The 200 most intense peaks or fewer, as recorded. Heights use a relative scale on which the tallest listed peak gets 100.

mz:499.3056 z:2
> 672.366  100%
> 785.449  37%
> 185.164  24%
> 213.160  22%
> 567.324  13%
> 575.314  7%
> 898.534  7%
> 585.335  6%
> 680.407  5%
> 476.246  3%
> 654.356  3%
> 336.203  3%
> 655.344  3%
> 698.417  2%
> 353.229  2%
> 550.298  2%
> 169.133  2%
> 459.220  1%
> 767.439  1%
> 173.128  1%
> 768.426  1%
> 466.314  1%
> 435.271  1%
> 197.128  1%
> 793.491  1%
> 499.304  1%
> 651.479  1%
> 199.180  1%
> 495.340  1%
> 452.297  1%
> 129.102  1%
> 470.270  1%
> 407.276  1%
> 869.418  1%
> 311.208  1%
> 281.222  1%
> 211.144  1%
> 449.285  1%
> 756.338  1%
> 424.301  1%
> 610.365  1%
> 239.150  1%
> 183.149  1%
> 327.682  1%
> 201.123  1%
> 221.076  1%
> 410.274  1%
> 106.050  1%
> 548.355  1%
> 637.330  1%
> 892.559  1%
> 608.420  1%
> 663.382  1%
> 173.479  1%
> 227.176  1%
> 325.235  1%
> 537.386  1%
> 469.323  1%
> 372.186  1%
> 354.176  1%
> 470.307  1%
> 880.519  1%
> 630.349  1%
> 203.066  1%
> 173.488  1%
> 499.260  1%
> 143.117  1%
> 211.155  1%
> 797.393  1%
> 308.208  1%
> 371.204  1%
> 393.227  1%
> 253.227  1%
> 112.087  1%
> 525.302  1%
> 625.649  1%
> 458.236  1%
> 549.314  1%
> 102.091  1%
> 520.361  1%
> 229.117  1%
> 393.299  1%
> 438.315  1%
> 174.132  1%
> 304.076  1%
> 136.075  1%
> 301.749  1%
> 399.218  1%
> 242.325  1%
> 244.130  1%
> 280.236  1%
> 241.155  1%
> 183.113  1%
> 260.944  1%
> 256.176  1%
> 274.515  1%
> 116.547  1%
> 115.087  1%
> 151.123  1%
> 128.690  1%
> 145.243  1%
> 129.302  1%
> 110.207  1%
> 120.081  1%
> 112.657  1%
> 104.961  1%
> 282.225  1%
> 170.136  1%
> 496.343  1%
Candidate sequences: {"VLLPVRVDS": 0.99}
Mods: none
Precursor mass error: -0.1 ppm
Matched intensity: 86%
Bond coverage: 7 of 8
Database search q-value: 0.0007
From protein: Tumor necrosis factor receptor superfamily member 10D (TNFRSF10D, Q9UBN6)
Residues: 47-55
Order taken from the database: R6-V7
Assigned peaks: y1 (106.050); imm(R-NH3) (112.087); int. PV-CO (169.133); int. PV-CO isotope (170.136); int. LP-CO (183.149); a2 (185.164); int. PV (197.128); int. LL-CO (199.180); y2-H2O (203.066); int. LP (211.144); b2 (213.160); y2 (221.076); int. LL (227.176); int. VR (256.176); y6-H2O 2+ (327.682); int. PVR (353.229); int. RVD (371.204); y7 2+ (393.227); int. PVRV (452.297); y4-H2O (458.236); y4-NH3 (459.220); int. LPVR (466.314); int. VRVD (470.270); y4 (476.246); p 2+ (499.304); int. PVRVD (567.324); y5 (575.314); y6-H2O (654.356); y6-NH3 (655.344); y6 (672.366); y7-H2O (767.439); y7-NH3 (768.426); y7 (785.449); y8-H2O (880.519); b8 (892.559); y8 (898.534)

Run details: In terms of species, the sample is from Homo sapiens. Sample details: run type: fraction series; strain: SK-N-MC expressing HLA-A*02:01; material: cells; health: Ewing sarcoma; treatment: untreated; extract: HLA class I peptides (bb7.2 immunoprecipitation); fraction: 9. Undigested sample; no protease applied. The measurements were made on Orbitrap Fusion.